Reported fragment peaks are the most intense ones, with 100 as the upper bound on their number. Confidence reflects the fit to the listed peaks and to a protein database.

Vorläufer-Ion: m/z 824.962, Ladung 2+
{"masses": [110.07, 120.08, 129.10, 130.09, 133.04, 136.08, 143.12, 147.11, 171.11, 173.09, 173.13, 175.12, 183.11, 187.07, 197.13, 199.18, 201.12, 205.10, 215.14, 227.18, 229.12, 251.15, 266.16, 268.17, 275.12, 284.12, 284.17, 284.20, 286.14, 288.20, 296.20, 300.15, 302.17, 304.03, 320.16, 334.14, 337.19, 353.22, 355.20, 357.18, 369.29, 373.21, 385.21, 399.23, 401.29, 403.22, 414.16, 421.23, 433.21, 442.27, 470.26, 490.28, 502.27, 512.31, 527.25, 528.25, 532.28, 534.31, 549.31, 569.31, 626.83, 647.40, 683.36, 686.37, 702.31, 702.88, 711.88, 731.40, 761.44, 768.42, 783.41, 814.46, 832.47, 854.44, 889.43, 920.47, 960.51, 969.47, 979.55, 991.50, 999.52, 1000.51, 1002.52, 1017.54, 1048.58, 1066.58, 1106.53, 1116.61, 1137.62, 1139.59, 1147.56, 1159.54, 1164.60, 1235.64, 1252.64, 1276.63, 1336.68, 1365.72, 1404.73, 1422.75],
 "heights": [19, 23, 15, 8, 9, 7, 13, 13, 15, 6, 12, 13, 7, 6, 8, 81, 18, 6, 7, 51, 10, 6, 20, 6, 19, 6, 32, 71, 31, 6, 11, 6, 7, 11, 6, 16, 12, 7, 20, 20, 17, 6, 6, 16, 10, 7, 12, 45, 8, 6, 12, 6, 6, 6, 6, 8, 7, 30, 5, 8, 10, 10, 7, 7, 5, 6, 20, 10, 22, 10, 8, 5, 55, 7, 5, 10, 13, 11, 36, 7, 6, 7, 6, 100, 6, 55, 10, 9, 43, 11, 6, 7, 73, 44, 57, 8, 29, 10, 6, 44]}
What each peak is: [(110.07, "immonium H"), (120.08, "immonium F"), (129.10, "y1-H2O"), (130.09, "y1-NH3"), (143.12, "internal LG-CO"), (147.11, "y1"), (171.11, "internal LG"), (187.07, "internal DA"), (199.18, "a2"), (227.18, "b2"), (229.12, "internal LD"), (251.15, "internal LH"), (266.16, "y2-H2O"), (275.12, "internal HH"), (284.17, "y2"), (284.20, "b3"), (286.14, "internal GLD"), (300.15, "internal LDA"), (357.18, "internal GLDA"), (399.23, "internal LGLD"), (403.22, "y3-H2O"), (421.23, "y3"), (490.28, "y8(2+)"), (512.31, "b5"), (534.31, "y4"), (569.31, "y10(2+)"), (626.83, "y11(2+)"), (647.40, "y5"), (683.36, "y12(2+)"), (702.88, "y13-H2O(2+)"), (711.88, "y13(2+)"), (761.44, "y6"), (768.42, "y14(2+)"), (832.47, "y7"), (979.55, "y8"), (1002.52, "b10"), (1048.58, "y9-H2O"), (1066.58, "y9"), (1137.62, "y10"), (1252.64, "y11"), (1365.72, "y12"), (1404.73, "y13-H2O"), (1422.75, "y13")]
Matches:
1) ILGLDASFANILHHK - almost certain, 99%
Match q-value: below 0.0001; Taxon: Helicobacter cinaedi
Apparently also in the isolation window: ISITAFGQTNTDILR/2 at m/z 825.45, with y1 175.12, b2 201.12, y2 288.20, y3 401.29, y6 731.40, y8 960.51, y9 1017.54, y10 1164.60, y11 1235.64, y12 1336.68

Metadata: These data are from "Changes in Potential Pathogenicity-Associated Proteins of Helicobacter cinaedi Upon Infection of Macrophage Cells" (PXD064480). Species of origin: Helicobacter cinaedi CCUG 18818 = ATCC BAA-847. For digestion, trypsin was used. Spectra from Q Exactive HF.